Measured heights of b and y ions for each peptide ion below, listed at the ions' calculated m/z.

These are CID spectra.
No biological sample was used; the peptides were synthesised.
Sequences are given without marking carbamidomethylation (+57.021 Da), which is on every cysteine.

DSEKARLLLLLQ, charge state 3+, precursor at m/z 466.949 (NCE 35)
147.076	58 (y1+);
203.066	2 (b2+);
260.160	30 (y2+);
332.109	2 (b3+);
344.175	1 (b6++);
373.245	6 (y3+);
400.717	1 (b7++);
457.259	8 (b8++);
460.204	1 (b4+);
470.321	1 (y8++);
486.329	2 (y4+);
513.801	41 (b9++);
531.241	1 (b5+);
570.343	192 (b10++);
598.890	1 (y10++);
599.413	2 (y5+);
626.885	999 (b11++);
642.406	1 (y11++);
687.342	2 (b6+);
712.497	1 (y6+);
800.426	1 (b7+);
913.510	2 (b8+);
1026.594	2 (b9+);
1139.678	2 (b10+)

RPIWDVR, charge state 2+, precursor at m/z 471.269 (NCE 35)
175.119	87 (y1+);
254.161	28 (b2+);
274.187	932 (y2+);
277.166	1 (b4++);
288.150	1 (y4++);
344.692	1 (y5++);
367.245	13 (b3+);
384.214	6 (b6++);
389.214	9 (y3+);
393.219	24 (y6++);
553.325	14 (b4+);
575.294	17 (y4+);
668.352	999 (b5+);
688.378	34 (y5+);
767.420	81 (b6+);
785.430	146 (y6+)

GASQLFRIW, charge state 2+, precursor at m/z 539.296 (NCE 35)
205.097	427 (y1+);
216.098	65 (b3+);
311.179	13 (y4++);
318.181	619 (y2+);
344.156	49 (b4+);
380.709	45 (b7++);
431.750	87 (y6++);
437.251	144 (b8++);
457.241	461 (b5+);
474.282	526 (y3+);
475.266	571 (y7++);
510.785	103 (y8++);
604.309	263 (b6+);
621.351	999 (y4+);
734.435	313 (y5+);
760.410	819 (b7+);
862.493	28 (y6+);
873.494	965 (b8+);
949.525	15 (y7+);
1020.562	1 (y8+)

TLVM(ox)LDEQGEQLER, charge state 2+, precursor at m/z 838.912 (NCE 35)
304.162	86 (y2+);
314.207	36 (b3+);
417.246	153 (y3+);
430.217	2 (y7++);
461.243	95 (b4+);
545.304	259 (y4+);
552.252	2 (y9++);
574.327	130 (b5+);
608.794	5 (y10++);
674.347	117 (y5+);
682.312	206 (y11++);
689.354	144 (b6+);
731.368	999 (y6+);
731.846	999 (y12++);
788.388	26 (y13++);
818.396	117 (b7+);
859.427	258 (y7+);
946.455	184 (b8+);
988.469	270 (y8+);
1003.477	42 (b9+);
1103.496	530 (y9+);
1132.519	146 (b10+);
1216.580	346 (y10+);
1260.578	132 (b11+);
1363.616	195 (y11+);
1373.662	113 (b12+);
1462.684	36 (y12+);
1502.704	119 (b13+);
1575.768	1 (y13+)